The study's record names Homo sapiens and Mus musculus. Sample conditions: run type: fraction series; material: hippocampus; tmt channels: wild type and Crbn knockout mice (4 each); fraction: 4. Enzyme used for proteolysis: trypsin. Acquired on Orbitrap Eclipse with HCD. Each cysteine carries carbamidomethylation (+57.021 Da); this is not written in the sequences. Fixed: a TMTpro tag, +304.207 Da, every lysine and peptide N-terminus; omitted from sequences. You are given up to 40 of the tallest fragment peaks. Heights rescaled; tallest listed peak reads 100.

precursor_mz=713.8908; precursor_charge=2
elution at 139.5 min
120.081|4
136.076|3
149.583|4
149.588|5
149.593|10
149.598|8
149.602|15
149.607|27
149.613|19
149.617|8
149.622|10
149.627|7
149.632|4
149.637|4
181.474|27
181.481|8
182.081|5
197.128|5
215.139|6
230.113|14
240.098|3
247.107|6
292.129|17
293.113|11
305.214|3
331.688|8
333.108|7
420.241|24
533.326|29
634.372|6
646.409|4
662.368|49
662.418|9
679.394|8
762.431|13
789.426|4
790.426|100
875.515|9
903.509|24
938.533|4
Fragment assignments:
790.426,b4
662.368,b3
533.326,b2
420.241,b1
903.509,b5
292.129,y2-18
230.113,int(TQ)
762.431,a4
293.113,y2-17
875.515,a5
634.372,a3
215.139,int(LT)
182.081,y1
197.128,int(LT-18)
305.214,tag ion
136.076,Imm-Y
Ranked matches:
1. DLEQILTQY [99%]
Modified residues: only the fixed ones
Monoisotopic mass: 1425.7676 Da
Precursor mass error: -0.4 ppm
Intensity explained: 60%
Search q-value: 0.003
Measured neutral mass: 1425.767 Da
Order taken from the database: L6-Q8